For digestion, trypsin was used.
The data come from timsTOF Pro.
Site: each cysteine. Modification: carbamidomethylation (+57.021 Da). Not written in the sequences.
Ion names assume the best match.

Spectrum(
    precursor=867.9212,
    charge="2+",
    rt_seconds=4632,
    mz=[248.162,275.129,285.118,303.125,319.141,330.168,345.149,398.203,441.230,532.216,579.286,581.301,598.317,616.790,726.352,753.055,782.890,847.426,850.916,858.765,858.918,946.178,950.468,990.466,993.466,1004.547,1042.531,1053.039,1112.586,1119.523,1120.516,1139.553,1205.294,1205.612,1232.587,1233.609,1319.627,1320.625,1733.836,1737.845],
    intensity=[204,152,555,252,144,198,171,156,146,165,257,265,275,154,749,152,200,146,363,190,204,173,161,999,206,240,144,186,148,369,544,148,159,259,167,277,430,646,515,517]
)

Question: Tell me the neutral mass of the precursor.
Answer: The m/z less the proton mass (1.00728), all multiplied by 2, is 1733.828 Da.

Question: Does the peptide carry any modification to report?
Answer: None.

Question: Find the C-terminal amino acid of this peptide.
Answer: Arginine, symbol R.

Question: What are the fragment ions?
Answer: 579.29 y4, 726.35 y5, 990.47 y7, 1119.52 y8, 1232.59 y9, 616.79 y9²⁺, 1319.63 y10, 303.13 b3, 285.12 b3-H2O, 398.20 b4-H2O, 598.32 b6-H2O, 275.13 a3, 858.92 prec-H2O²⁺, 1320.63 y10 M+1

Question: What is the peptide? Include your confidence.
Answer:
1. NSTISLETYFQEFR (confidence 99%)

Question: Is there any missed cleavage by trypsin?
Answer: Missed cleavages: none.

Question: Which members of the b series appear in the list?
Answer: b3.

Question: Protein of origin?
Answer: Aminotransferase, class V (Fjoh_2795, A5FG50), residues 5 to 18.